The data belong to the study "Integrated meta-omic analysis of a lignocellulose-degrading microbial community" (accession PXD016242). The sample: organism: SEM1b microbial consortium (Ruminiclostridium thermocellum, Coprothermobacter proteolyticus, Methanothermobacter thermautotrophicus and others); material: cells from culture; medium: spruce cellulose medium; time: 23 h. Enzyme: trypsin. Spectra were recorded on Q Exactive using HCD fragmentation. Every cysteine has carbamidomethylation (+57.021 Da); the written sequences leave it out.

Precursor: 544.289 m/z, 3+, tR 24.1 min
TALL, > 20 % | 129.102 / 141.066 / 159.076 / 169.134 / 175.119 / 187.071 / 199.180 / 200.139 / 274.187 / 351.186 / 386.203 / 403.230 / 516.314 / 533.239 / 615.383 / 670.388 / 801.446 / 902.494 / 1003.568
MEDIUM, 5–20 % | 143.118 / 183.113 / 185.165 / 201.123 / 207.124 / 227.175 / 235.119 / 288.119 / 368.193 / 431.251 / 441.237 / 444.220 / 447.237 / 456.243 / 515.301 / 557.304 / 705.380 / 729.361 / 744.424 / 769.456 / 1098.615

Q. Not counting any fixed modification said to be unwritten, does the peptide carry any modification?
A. Yes, the peptide is modified: oxidation on M5 and deamidation on Q13.

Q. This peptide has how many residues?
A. The peptide is 15 residues long.

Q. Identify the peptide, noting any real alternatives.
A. ADAKM(ox)PVTGEVLQ(deam)VR (almost certain, 99%)

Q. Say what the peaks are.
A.
902.494 y8
516.314 y4
801.446 y7
274.187 y2
615.383 y5
533.239 b5
187.071 b2
175.119 y1
159.076 a2
403.230 y3
200.139 int AK
386.203 b4
288.119 int TGE
444.220 b9(2+)
744.424 y6
1098.615 y10
201.123 int VT
183.113 int VT-H2O
729.361 b7
368.193 b4-H2O